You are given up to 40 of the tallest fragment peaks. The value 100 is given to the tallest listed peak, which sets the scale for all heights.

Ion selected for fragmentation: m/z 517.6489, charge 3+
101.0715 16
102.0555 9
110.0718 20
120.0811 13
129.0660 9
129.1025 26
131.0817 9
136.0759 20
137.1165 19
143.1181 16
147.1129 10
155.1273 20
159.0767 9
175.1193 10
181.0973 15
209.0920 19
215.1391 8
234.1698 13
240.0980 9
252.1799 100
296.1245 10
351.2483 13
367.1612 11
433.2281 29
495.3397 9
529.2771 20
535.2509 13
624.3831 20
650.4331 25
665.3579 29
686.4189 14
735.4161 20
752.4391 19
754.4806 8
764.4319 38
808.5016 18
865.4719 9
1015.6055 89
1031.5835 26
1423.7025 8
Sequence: K[Label:13C(6)15N(2)]K[Label:13C(6)15N(2)]VDAQLQELQVK[Label:13C(6)15N(2)]
Match confidence: firm, 99%
Modified residues: a heavy SILAC label on K1, a heavy SILAC label on K2 and a heavy SILAC label on K13
Monoisotopic mass: 1549.9254 Da
Error: -0.3 ppm
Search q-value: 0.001
Source protein: Myosin-9 (MYH9, P14105)
Residues: 1248-1260
Taxon: Gallus gallus
Observed mass: 1549.925 Da
Annotated peaks: imm. Q at 101.0715, imm. E at 102.0555, b2++ at 137.1165, y1 at 155.1273, y4 at 495.3397, y5 at 624.3831, b6 at 686.4189, y6-NH3 at 735.4161, y6 at 752.4391

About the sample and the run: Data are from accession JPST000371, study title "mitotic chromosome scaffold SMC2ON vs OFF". The biological material was derived from Gallus gallus. The study compares the protein composition of mitotic chromosome scaffolds from chicken cells with the condensin subunit SMC2 switched on or off. It uses SILAC labelling so that both conditions are mixed and quantified within the same runs. Experimental condition: material: mitotic chromosome scaffold; silac mix: SMC2 on versus SMC2 off. Protease used: trypsin. The peptides were measured on LTQ Orbitrap Velos.